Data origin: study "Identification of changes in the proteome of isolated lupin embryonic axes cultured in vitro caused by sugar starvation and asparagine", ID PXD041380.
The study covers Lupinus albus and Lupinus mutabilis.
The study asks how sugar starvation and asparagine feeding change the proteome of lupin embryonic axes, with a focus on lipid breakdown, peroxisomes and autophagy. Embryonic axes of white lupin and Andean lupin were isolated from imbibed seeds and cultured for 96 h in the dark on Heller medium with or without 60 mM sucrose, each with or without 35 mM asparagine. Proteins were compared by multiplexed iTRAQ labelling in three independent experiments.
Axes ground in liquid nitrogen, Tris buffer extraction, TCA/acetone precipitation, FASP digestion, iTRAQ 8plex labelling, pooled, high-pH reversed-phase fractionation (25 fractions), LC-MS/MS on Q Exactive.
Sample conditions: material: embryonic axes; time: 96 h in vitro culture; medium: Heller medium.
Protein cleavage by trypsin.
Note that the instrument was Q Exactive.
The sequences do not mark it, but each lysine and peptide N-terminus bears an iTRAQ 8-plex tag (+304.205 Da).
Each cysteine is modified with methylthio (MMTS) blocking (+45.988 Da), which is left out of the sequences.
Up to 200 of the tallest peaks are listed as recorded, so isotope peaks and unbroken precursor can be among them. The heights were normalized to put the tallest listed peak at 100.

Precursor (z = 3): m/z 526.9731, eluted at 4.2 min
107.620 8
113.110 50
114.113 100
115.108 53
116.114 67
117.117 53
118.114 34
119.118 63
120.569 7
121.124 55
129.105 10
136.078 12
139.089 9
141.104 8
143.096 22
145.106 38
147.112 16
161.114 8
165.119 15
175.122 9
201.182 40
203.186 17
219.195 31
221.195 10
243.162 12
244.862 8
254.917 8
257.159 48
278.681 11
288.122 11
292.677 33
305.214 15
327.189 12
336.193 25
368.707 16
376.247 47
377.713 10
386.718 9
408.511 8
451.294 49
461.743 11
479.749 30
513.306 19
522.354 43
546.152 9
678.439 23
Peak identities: 522.354: y(2) +AK | 678.439: y(4) +GV | 376.247: b(1) +A | 513.306: b(2) +H | 257.159: b(2)²⁺ | 292.677: b(3)²⁺ +A | 336.193: b(4)²⁺ +S | 386.718: b(5)²⁺ +T | 479.749: b(7)²⁺ +EG | 327.189: b(4)-H2O²⁺ | 377.713: b(5)-H2O²⁺ | 288.122: int TEG | 305.214: intact tag | 113.110: tag reporter | 114.113: tag reporter | 115.108: tag reporter | 116.114: tag reporter | 117.117: tag reporter | 118.114: tag reporter | 119.118: tag reporter
Candidate: AHASTEGVAK - 99%
Modifications: only the fixed ones; Formula: C54[13C]14H115N19[15N]2O21; Precursor mass error: -0.8 ppm; Share of listed intensity explained: 63%; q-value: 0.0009; Observed mass: 1577.897 Da